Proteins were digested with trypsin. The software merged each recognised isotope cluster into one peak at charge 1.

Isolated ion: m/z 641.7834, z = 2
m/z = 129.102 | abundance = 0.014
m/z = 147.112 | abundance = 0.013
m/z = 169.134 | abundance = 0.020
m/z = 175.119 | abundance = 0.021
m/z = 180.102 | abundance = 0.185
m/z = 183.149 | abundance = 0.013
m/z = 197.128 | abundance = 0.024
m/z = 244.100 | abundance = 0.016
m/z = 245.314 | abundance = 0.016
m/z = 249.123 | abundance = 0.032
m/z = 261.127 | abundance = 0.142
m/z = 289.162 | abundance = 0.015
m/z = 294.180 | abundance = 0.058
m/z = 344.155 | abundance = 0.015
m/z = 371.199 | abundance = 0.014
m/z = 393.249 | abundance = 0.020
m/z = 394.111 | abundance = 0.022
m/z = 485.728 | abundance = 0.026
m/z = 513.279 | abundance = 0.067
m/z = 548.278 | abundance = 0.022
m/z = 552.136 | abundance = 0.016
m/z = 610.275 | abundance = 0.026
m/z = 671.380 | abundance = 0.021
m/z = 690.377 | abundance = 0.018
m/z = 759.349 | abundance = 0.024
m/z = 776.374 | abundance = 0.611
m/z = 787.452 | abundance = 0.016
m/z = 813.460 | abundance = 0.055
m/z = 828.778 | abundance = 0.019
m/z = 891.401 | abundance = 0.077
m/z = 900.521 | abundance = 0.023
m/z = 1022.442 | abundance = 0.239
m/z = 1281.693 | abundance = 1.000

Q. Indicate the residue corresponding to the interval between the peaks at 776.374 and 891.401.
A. The gap comes to 115.027. The residue that fits is aspartate (D), residue mass 115.027.

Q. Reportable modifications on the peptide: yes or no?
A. Yes. Modification entry: oxidation on M2.

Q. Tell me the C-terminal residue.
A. Residue: arginine (R).

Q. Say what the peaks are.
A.
175.119	y1
197.128	b2-CH4SO
261.127	b2
289.162	y2
394.111	int. M(ox)MD
548.278	y5
759.349	y7-NH3
776.374	y7
891.401	y8
1022.442	y9

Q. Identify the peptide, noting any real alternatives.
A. LM(ox)MDPMTGTNR [0.99]

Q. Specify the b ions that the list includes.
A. b2.

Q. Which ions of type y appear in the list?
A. y1, y2, y5, y7, y8 and y9.